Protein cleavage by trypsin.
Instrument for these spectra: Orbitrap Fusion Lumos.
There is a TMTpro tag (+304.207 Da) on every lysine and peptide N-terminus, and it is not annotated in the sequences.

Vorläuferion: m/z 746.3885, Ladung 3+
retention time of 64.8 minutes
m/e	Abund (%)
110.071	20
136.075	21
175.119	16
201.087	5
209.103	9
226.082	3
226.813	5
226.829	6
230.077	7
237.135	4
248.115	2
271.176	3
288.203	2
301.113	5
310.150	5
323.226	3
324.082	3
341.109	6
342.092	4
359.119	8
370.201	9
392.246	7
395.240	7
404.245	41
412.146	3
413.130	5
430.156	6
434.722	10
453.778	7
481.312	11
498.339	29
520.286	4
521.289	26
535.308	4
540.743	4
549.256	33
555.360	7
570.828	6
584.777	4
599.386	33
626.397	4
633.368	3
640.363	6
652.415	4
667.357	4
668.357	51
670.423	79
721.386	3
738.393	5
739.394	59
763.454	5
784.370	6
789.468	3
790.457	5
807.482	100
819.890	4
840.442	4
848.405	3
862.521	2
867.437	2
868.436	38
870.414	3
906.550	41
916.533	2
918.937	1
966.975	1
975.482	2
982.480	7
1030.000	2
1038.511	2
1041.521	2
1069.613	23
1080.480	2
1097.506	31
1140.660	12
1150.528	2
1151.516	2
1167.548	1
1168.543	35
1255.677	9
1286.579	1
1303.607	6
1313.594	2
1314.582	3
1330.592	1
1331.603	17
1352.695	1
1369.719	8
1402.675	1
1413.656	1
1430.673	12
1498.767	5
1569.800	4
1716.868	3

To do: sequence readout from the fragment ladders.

For the precursor at m/z 746.3885 in charge state 3+, the neutral mass is 2236.144 Da.

y series, read from the C-terminus, starting from water plus a proton (19.018):
y1 175.119: +156.101 = R
y2 288.203: +113.084 = L/I
y4 498.339: +210.136 = tentatively L/I + P, order unknown
y5 599.386: +101.047 = T
y6 670.423: +71.037 = A
y7 807.482: +137.059 = H
y8 906.550: +99.068 = V
y9 1069.613: +163.063 = Y
y10 1140.660: +71.047 = A
y11 1255.677: +115.017 = D
y12 1369.719: +114.042 = N
y13 1498.767: +129.048 = E
y14 1569.800: +71.033 = A
y15 1716.868: +147.068 = F
Remaining mass between the last y ion and MH+: 520.28 = tentatively C + L/I, or D + T, or E + S, after taking off the terminal +304.21, order unknown

b series, read from the N-terminus, starting from a proton (1.007):
b1 392.246: +391.239 = S with the terminal +304.21
b2 521.289: +129.043 = E
b3 668.357: +147.068 = F
b4 739.394: +71.037 = A
b5 868.436: +129.042 = E
b6 982.480: +114.044 = N
b7 1097.506: +115.026 = D
b8 1168.543: +71.037 = A
b9 1331.603: +163.060 = Y
b10 1430.673: +99.070 = V

These singly charged ions give only part of the sequence: SEFAENDAYVHAT<210.136>LR. L = Leu or Ile.

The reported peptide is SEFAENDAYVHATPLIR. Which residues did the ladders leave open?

PL weighs 210.137, for the gap of 210.136.
Calculated mass 2236.145 Da; observed 2236.144 Da.

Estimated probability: 99%
Marked peaks: 110.071 -> imm. H, 136.075 -> imm. Y, 175.119 -> y1, 201.087 -> int(AE), 209.103 -> int(HA), 230.077 -> int(ND), 237.135 -> int(VH), 271.176 -> y2-17, 288.203 -> y2, 301.113 -> int(NDA), 310.150 -> int(HAT), 341.109 -> int(END-18), 359.119 -> int(END), 392.246 -> b1, 395.240 -> y7-18^2, 404.245 -> y7^2, 430.156 -> int(AEND), 453.778 -> y8^2, 481.312 -> y4-17, 498.339 -> y4, 521.289 -> b2, 535.308 -> y9^2, 570.828 -> y10^2, 599.386 -> y5, 640.363 -> a3, 652.415 -> y6-18, 668.357 -> b3, 670.423 -> y6, 721.386 -> b4-18, 739.394 -> b4, 784.370 -> b11^2, 789.468 -> y7-18, 790.457 -> y7-17, 807.482 -> y7, 819.890 -> b12^2, 840.442 -> a5, 868.436 -> b5, 870.414 -> b13^2, 906.550 -> y8, 918.937 -> b14^2, 966.975 -> b15-17^2, 975.482 -> b15^2, 982.480 -> b6, 1069.613 -> y9, 1080.480 -> b7-17, 1097.506 -> b7, 1140.660 -> y10, 1150.528 -> b8-18, 1151.516 -> b8-17, 1168.543 -> b8, 1255.677 -> y11, 1303.607 -> a9, 1313.594 -> b9-18, 1314.582 -> b9-17, 1331.603 -> b9, 1352.695 -> y12-17, 1369.719 -> y12, 1402.675 -> a10, 1413.656 -> b10-17, 1430.673 -> b10, 1498.767 -> y13, 1569.800 -> y14, 1716.868 -> y15